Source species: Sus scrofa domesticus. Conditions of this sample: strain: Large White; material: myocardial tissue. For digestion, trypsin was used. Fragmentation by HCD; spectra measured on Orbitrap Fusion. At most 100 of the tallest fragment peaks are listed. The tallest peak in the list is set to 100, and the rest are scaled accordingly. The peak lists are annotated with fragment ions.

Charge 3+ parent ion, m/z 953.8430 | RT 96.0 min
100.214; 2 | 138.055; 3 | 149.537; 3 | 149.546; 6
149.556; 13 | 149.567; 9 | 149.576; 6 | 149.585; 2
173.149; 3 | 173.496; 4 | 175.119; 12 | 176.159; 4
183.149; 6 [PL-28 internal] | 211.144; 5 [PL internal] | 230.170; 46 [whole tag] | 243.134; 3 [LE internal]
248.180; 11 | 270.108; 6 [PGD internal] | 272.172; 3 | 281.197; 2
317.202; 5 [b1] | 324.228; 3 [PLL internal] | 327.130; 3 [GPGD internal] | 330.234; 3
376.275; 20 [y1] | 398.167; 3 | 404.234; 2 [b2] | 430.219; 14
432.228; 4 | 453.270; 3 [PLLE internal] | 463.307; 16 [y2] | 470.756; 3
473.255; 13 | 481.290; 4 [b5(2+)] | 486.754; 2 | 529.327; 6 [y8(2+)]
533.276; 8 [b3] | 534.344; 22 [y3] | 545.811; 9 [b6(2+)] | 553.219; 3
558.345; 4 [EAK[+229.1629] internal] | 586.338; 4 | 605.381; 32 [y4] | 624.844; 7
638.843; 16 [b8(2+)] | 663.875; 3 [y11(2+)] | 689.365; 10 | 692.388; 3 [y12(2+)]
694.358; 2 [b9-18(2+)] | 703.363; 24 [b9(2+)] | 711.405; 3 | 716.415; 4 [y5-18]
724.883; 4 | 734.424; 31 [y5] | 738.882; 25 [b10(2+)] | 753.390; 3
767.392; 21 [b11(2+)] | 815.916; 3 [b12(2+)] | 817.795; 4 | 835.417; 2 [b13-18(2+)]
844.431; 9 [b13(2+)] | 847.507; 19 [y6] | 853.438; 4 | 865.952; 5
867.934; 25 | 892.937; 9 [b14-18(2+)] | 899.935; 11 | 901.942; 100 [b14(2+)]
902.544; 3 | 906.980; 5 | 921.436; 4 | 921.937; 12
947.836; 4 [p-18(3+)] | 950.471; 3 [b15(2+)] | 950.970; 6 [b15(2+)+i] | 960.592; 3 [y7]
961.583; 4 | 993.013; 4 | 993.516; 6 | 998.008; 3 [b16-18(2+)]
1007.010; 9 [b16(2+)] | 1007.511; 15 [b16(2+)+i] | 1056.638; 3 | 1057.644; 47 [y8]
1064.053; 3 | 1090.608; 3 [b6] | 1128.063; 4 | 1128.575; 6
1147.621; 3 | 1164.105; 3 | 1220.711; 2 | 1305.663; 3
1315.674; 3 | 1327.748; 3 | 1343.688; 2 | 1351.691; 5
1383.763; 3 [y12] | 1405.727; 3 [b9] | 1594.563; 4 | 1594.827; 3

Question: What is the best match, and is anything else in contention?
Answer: [+229.1629]-SSEAK[+229.1629]EGEEAGPGDPLLEAASK[+229.1629]
Match probability: 0.99
Alternative assignments: nothing close